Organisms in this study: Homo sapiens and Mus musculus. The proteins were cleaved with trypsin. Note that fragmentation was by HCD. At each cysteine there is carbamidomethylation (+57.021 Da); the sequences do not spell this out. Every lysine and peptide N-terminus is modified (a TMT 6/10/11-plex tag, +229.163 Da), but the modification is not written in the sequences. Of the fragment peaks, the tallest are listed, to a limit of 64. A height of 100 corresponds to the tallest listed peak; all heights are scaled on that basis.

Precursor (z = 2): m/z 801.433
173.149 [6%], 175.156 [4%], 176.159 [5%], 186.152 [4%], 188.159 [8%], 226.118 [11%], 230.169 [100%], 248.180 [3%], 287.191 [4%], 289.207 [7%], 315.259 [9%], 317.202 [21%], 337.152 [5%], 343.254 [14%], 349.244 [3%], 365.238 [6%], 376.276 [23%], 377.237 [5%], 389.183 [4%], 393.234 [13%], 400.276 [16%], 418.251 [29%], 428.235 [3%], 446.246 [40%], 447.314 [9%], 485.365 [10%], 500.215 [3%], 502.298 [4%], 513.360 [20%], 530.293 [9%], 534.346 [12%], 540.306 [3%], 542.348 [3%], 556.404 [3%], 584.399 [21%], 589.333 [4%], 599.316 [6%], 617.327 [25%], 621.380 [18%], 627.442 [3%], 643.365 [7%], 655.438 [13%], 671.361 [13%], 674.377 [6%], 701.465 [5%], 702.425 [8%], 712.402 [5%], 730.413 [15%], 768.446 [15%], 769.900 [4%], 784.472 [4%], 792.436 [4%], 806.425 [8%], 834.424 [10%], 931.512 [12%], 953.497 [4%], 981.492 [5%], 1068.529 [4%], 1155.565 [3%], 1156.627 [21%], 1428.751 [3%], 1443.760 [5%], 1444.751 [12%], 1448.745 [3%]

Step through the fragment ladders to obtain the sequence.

Precursor neutral mass is 1600.851 Da (m/z 801.433, charge state 2+).

y-ion series, C-terminus onward, starting at 19.018 (water plus a proton):
y1 376.276: +357.258 = K(+229.16)
y2 447.314: +71.038 = A
y3 534.346: +87.032 = S
y4 621.380: +87.034 = S
y5 768.446: +147.066 = F
y6 931.512: +163.066 = Y
y8 1156.627: +225.115 = a gap that fits P + Q (order open)
Between the last y ion and the whole peptide (MH+): 445.23 = a gap that fits D + T, or E + S, after taking off the terminal +229.16 (order open)

Start at 1.007 (a proton) and follow the b series from the N-terminus:
b1 317.202: +316.195 = S with the terminal +229.16
b2 446.246: +129.044 = E
b4 671.361: +225.115 = a gap that fits P + Q (order open)
b5 834.424: +163.063 = Y
b6 981.492: +147.068 = F
b7 1068.529: +87.037 = S
b8 1155.565: +87.036 = S
From the last b ion to the whole peptide (MH+ - H2O): 428.28 = a gap that fits A + K(+229.16) (order open)

These singly charged ions give only part of the sequence: SE[gap 225.115]YFSSAK.

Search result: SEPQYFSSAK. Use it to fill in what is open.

The gap of 225.115 is PQ, calculated 225.111.
Whole peptide: calculated 1600.850 Da, measured 1600.851.

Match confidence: 0.99
Peaks accounted for:
| m/z | ion |
|---|---|
| 230.169 | cleaved tag |
| 446.246 | b2 |
| 418.251 | a2 |
| 376.276 | y1 |
| 1156.627 | y8 |
| 317.202 | b1 |
| 621.380 | y4 |
| 768.446 | y5 |
| 671.361 | b4 |
| 534.346 | y3 |
| 931.512 | y6 |
| 834.424 | b5 |
| 447.314 | y2 |
| 530.293 | y7^2 |
| 806.425 | a5 |
| 289.207 | a1 |
| 643.365 | a4 |
| 981.492 | b6 |
| 389.183 | internal-PQY |
| 792.436 | prec-H2O^2 |
| 1068.529 | b7 |
| 953.497 | a6 |
| 1155.565 | b8 |
| 428.235 | b2-H2O |